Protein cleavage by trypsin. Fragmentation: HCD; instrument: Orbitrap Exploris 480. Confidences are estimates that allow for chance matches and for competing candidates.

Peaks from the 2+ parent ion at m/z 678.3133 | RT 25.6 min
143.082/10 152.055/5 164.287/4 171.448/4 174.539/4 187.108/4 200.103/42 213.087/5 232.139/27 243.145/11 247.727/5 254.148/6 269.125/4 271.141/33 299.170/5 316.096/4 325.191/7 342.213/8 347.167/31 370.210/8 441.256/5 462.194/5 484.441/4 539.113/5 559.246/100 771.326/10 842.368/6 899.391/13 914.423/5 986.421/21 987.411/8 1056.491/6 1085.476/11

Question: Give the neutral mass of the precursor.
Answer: 1354.612 Da, from (m/z − 1.00728) × 2.

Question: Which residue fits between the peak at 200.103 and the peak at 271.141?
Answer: They sit 71.038 apart, and that matches alanine (A) (residue mass 71.037).

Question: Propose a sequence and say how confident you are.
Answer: AAGAVSGAPDPN[Deamidated]DGR (confidence 99%)

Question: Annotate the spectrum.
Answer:
232.139  y2
347.167  y3
462.194  y4
559.246  y5
771.326  y7
842.368  y8
899.391  y9
986.421  y10
1085.476  y11
143.082  b2
200.103  b3
271.141  b4
370.210  b5
243.145  a4
342.213  a5
187.108  VS internal
213.087  PD internal
299.170  AGAV internal

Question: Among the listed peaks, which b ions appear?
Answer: b2, b3, b4 and b5.

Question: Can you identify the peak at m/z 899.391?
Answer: m/z 899.391, ion y9, the last 9 residues (GAPDPNDGR), charge 1+.

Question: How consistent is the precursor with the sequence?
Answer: The deviation from the calculated m/z of 678.3129 is +0.5 ppm.

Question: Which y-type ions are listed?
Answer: y2, y3, y4, y5, y7, y8, y9, y10 and y11.